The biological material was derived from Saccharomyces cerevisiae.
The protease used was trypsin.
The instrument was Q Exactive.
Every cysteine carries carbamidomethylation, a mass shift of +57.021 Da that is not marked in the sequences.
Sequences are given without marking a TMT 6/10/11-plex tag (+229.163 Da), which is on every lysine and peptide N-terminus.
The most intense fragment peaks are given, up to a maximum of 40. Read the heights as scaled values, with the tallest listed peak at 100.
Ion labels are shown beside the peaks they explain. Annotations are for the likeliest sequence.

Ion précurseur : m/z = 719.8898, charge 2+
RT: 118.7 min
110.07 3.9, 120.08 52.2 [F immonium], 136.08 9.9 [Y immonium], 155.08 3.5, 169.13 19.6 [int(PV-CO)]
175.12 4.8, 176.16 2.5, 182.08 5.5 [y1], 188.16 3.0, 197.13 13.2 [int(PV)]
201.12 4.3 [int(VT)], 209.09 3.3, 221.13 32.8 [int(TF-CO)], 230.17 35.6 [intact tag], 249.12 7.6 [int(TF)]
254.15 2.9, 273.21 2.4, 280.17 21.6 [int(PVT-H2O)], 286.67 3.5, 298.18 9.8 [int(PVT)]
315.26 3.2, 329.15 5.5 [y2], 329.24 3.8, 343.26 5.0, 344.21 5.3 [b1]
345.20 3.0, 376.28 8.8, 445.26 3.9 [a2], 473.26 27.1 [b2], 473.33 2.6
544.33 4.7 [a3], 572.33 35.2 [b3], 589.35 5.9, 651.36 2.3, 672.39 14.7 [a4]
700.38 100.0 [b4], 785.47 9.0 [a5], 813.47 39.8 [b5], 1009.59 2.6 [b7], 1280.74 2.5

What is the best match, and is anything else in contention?
NEVQIPVTFY
Assignment confidence: secure